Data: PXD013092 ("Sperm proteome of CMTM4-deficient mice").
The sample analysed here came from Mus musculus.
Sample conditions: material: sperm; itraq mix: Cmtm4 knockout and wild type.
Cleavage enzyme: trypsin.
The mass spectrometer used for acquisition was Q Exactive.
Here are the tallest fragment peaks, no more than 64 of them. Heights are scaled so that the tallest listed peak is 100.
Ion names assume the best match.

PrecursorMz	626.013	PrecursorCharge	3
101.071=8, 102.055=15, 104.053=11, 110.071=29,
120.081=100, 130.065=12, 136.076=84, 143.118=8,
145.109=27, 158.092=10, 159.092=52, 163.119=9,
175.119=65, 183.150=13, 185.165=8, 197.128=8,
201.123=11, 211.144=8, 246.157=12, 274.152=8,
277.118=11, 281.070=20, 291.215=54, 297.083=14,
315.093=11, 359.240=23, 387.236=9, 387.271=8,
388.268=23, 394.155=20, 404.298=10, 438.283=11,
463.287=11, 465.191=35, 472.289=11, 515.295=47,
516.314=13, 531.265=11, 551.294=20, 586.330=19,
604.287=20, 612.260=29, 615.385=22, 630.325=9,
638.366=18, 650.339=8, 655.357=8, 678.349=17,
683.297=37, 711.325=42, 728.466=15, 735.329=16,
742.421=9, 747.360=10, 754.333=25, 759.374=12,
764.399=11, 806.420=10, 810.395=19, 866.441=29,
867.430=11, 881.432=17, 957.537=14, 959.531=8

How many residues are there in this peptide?
14 amino acid residues.

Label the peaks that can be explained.
101.071: Imm-Q, 102.055: Imm-E, 136.076: Imm-Y, 145.109: intact tag, 158.092: y_1-NH3, 175.119: y_1, 246.157: a_1, 274.152: b_1, 359.240: a_2, 387.236: b_2, 387.271: y_3, 515.295: b_3, 516.314: y_4, 615.385: y_5, 728.466: y_6, 806.420: b_5, 957.537: y_8

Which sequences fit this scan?
[iTRAQ4plex]-ELQYQLNDIVELVR 99%

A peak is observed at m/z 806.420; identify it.
m/z 806.420 is due to b_5, that is, the first 5 residues (ELQYQ), charge 1+.

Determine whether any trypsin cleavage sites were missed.
Count: 0.